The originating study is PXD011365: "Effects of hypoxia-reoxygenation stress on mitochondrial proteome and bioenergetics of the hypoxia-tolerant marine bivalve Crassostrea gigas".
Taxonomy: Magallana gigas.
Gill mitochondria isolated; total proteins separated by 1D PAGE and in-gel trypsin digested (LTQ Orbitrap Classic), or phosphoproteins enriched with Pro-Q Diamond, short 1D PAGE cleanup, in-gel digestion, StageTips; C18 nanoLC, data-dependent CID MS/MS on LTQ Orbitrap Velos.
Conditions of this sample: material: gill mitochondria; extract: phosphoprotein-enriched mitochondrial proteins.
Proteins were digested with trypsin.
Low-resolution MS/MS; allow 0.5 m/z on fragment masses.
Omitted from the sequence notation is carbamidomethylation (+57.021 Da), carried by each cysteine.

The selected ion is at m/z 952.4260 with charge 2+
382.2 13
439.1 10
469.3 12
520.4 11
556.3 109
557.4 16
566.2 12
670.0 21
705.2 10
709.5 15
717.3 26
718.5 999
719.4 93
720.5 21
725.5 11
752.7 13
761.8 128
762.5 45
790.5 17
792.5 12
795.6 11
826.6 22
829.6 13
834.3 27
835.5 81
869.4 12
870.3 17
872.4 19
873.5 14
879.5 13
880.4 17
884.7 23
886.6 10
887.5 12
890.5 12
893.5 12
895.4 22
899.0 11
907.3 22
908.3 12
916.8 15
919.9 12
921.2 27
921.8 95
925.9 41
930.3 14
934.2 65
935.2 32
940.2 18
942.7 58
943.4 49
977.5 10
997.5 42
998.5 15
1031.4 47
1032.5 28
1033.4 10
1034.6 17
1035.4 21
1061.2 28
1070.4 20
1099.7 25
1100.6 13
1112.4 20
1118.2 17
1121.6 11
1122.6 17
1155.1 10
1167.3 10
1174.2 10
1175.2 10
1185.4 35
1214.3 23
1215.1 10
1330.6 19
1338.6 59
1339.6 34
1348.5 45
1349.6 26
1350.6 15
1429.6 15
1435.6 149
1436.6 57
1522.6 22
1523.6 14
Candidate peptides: {"SFFSPPEDYDYPLGGGR": "firm, 99%"}
PTMs: none; Formula: C88H118N20O28; Calculated monoisotopic mass: 1902.8424 Da; Mass error: -2.6 ppm; Matched intensity: 60%; Precursor neutral mass: 1902.837 Da
Peaks accounted for: 556.3 -> y6, 557.4 -> y6+i, 670.0 -> y12(2+), 718.5 -> y13(2+), 761.8 -> y14(2+), 834.3 -> y8, 835.5 -> y15(2+), 907.3 -> b8, 908.3 -> b8+i, 943.4 -> p-18(2+), 997.5 -> y9, 998.5 -> y9+i, 1112.4 -> y10, 1185.4 -> b10, 1338.6 -> y12, 1339.6 -> y12+i, 1348.5 -> b11, 1349.6 -> b11+i, 1435.6 -> y13, 1436.6 -> y13+i, 1522.6 -> y14, 1523.6 -> y14+i